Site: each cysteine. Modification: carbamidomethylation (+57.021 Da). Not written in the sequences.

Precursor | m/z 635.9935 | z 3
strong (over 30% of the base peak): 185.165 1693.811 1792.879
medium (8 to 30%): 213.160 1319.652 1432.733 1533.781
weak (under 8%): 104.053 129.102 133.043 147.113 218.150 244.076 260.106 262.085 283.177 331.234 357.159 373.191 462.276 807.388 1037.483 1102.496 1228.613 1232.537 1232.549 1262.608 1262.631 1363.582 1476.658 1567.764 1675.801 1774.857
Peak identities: 104.053: immonium M | 129.102: y(1)-H2O | 133.043: immonium C(cam) | 147.113: y(1) | 185.165: a(2) | 213.160: b(2) | 218.150: y(2) | 244.076: internal CT-H2O | 260.106: internal VC | 262.085: internal CT | 283.177: internal GPK | 331.234: y(3) | 373.191: b(3) | 462.276: y(4) | 807.388: y(7) | 1037.483: y(9) | 1262.631: y(11) | 1319.652: y(12) | 1432.733: y(13) | 1533.781: y(14) | 1675.801: y(15)-H2O | 1693.811: y(15) | 1774.857: y(16)-H2O | 1792.879: y(16)
Putative peptide: IVCTIGPKTESEEMLAK
Certainty: confident
Formula: C81H140N20O28S2; Cleavages seen: 12 of 16; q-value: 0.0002; From protein: Pyruvate kinase I (pykF, P0AD62); Species: Escherichia coli; Observed mass: 1904.959 Da; Order not fixed by the main ion series: P7-K8, T9-E10, S11-E13

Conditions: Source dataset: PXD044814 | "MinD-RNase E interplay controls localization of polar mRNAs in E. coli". organism=Escherichia coli. The sample: strain: chi1488 (minicell-producing); material: minicells (cell poles); extract: anti-GFP pull-down of MS2-GFP-bound RNA, on-bead tryptic digest. Proteins were digested with trypsin. Mass spectrometer: Q Exactive Plus. The software merged each recognised isotope cluster into one peak at charge 1.